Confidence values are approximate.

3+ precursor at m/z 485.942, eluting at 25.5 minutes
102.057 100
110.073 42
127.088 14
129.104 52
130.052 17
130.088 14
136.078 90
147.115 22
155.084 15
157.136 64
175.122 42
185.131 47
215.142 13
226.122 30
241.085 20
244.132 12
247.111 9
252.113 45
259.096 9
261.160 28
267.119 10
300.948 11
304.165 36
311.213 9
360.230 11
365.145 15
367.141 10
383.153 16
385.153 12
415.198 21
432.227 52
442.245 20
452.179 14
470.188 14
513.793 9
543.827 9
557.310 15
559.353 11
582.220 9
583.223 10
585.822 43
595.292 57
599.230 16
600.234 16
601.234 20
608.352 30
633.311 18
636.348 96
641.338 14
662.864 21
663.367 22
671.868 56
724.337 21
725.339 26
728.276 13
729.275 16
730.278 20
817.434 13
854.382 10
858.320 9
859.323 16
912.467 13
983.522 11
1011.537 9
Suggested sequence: IATGSGRPVQEVNK
Match probability: 99%
Mods: none
Calculated mass: 1454.7841 Da
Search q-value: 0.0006
Protein: Signal recognition particle protein (ffh, A0A1D2K7G6)
Protein positions: 402-415
Measured neutral mass: 1454.804 Da
Marked peaks: imm E 102.057, y12^2 636.348, a2 157.136, y13^2 671.868, y1-18 129.104, b2 185.131, y11^2 585.822, y2 261.160, y1 147.115, y13-18^2 13C 663.367, y13-18^2 662.864, y10^2 557.310, y1-17 130.088, y2-17 244.132, y3 360.230, y9^2 513.793
Looks chimeric with: HNMSEEEYQER/3 at m/z 484.54, with y1 175.122, b2 252.113, y2 304.165, b3 383.153, y3 432.227, b4 470.188, y4 595.292, b5 599.230, y5 724.337, b6 728.276

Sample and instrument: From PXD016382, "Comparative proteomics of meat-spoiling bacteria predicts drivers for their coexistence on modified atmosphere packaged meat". Conditions of this sample: material: bacterial cells; medium: meat simulation medium; time: exponential growth phase. Digested with trypsin. These are HCD spectra acquired on Q Exactive HF-X.